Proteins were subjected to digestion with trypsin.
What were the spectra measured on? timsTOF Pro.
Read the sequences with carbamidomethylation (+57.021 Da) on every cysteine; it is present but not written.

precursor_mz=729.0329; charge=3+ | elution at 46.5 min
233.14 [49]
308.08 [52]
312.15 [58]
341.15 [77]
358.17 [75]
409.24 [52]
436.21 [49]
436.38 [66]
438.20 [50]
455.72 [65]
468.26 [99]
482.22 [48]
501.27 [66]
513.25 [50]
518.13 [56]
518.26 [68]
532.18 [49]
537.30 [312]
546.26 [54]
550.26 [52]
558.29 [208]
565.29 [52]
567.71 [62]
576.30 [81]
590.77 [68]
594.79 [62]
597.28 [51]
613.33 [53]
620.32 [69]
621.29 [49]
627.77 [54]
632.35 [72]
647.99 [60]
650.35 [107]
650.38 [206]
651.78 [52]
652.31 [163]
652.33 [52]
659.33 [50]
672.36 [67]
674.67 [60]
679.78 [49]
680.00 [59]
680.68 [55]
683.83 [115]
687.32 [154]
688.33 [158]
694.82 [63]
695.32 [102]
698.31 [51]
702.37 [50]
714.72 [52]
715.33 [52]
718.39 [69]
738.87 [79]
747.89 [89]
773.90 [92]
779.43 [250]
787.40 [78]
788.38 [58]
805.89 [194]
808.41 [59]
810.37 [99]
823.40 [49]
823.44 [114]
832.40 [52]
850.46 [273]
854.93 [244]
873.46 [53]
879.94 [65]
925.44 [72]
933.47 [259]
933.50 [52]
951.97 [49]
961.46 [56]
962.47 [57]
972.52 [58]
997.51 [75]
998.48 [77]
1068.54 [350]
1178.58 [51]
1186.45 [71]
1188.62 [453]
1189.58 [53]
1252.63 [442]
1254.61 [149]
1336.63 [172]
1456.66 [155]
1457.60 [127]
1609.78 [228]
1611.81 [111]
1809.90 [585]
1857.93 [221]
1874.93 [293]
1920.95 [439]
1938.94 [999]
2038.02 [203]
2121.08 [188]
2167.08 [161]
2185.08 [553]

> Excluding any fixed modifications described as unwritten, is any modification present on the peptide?
Yes, it is modified: oxidation on M12.

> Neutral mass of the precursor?
Mass (neutral) 2184.077 Da, computed as (m/z − 1.00728) × 3.

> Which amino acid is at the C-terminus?
It is lysine (K).

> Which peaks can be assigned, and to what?
537.30 = y(4), 650.38 = y(5), 779.43 = y(6), 850.46 = y(7), 997.51 = y(8), 1068.54 = y(9), 1252.63 = y(11), 683.83 = y(12)^2, 747.89 = y(13)^2, 1609.78 = y(14), 854.93 = y(15)^2, 1809.90 = y(16), 1938.94 = y(17), 2038.02 = y(18), 680.00 = y(18)^3, 576.30 = b(5), 933.47 = b(8), 594.79 = b(11)^2, 933.50 = y(8)-CH4SO, 1188.62 = y(11)-CH4SO, 738.87 = y(13)-H2O^2, 1874.93 = y(17)-CH4SO, 1920.95 = y(17)-H2O, 961.46 = y(17)-NH3^2, 358.17 = b(3)-H2O, 558.29 = b(5)-H2O, 550.26 = b(10)-H2O^2, 694.82 = b(13)-H2O^2, 695.32 = b(13)-NH3^2, 2185.08 = prec

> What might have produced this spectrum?
- FVETVDKNPSAM(ox)AELDKFK, very high, 99%